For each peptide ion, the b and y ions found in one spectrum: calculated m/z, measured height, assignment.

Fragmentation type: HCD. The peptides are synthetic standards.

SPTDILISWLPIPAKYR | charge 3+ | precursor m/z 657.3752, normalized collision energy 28
```text
844.504  10000 y7
634.367  5898 y5
317.687  1899 y5^2+
422.756  1899 y7^2+
728.937  1899 y12^2+
893.517  1600 y15^2+
672.395  1400 y11^2+
827.451  1300 b8
615.853  1200 y10^2+
401.167  1000 b4
627.335  1000 b6
740.419  1000 b7
842.993  1000 y14^2+
514.251  900 b5
185.092  800 b2
479.298  700 y8^2+
785.479  700 y13^2+
957.588  700 y8
1013.530  500 b9
747.451  400 y6
1126.614  400 b10
1230.699  400 y10
572.337  300 y9^2+
175.119  200 y1
286.140  200 b3
537.314  200 y4
1143.667  200 y9
466.277  100 y3
```

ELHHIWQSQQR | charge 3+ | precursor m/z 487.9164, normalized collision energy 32
```text
518.268  10000 y4
646.327  5850 y5
175.119  2446 y1
517.252  2234 b4
832.406  1915 y6
431.236  1809 y3
610.308  1383 y9^2+
303.178  1277 y2
541.778  1170 y8^2+
380.193  1064 b3
945.490  958 y7
408.711  532 b6^2+
816.415  532 b6
243.134  213 b2
259.638  213 y4^2+
416.707  213 y6^2+
472.741  213 b7^2+
473.249  213 y7^2+
1082.549  213 y8
516.257  106 b8^2+
```

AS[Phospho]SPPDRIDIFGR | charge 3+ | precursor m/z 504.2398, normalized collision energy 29
```text
593.322  10000 y10^2+
544.796  9399 y9^2+
636.838  2200 y11^2+
492.293  1500 y4
438.756  1100 y7^2+
175.119  300 y1
379.209  300 y3
496.270  300 y8^2+
607.320  300 y5
239.043  200 b2
720.404  200 y6
232.140  100 y2
```